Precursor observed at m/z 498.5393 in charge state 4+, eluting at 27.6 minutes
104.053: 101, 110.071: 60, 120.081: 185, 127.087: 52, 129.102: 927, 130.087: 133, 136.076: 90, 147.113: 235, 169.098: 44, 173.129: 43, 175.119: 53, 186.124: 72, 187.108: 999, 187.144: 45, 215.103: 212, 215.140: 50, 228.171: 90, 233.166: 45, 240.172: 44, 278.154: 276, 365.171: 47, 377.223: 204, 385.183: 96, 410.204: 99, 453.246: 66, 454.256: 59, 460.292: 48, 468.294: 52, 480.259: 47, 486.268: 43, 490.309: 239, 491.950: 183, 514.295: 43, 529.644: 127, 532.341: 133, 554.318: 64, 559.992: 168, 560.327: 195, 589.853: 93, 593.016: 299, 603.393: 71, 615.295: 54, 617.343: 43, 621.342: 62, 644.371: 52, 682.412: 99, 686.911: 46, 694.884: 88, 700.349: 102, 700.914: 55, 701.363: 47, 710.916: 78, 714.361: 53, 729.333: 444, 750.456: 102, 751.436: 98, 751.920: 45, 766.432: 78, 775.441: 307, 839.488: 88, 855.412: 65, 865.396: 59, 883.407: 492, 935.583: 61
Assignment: DVVKEEIDKGKFIIVMK (0.99)
Matched intensity: 65%; Bond coverage: 14 of 16; Protein: F420-dependent formate dehydrogenase 1 subunit beta (fdhB1, Q6LXQ2); Position in protein: 147-163; Protein's organism: Methanococcus maripaludis; Residues whose order the peaks leave open: D1-V2, G10-K11
Assigned peaks: 187.11 [a2], 129.10 [y1-H2O], 775.44 [y13 2+], 593.02 [y15 3+], 278.15 [y2], 490.31 [y4], 147.11 [y1], 215.10 [b2], 377.22 [y3], 560.33 [y14 3+ 13C], 120.08 [imm(F)], 559.99 [y14 3+], 130.09 [y1-NH3], 532.34 [y9 2+], 700.35 [b6], 750.46 [y6], 104.05 [imm(M)], 589.85 [y10 2+], 228.17 [int(VK)], 839.49 [y14 2+], 694.88 [b12 2+], 710.92 [y12 2+], 766.43 [y13-H2O 2+], 186.12 [int(KG)], 603.39 [y5], 621.34 [b11 2+], 935.58 [y8], 468.29 [y8 2+]

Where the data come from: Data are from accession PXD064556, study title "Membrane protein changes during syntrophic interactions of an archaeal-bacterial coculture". The study's record names Nitratidesulfovibrio vulgaris str. Hildenborough and Methanococcus maripaludis S2. The sample: treatment: monoculture; material: whole cells; medium: CCMA medium, anaerobic, 37 °C; time: stationary phase. enzyme=trypsin. Recorded with HCD fragmentation (instrument: Orbitrap Exploris 480).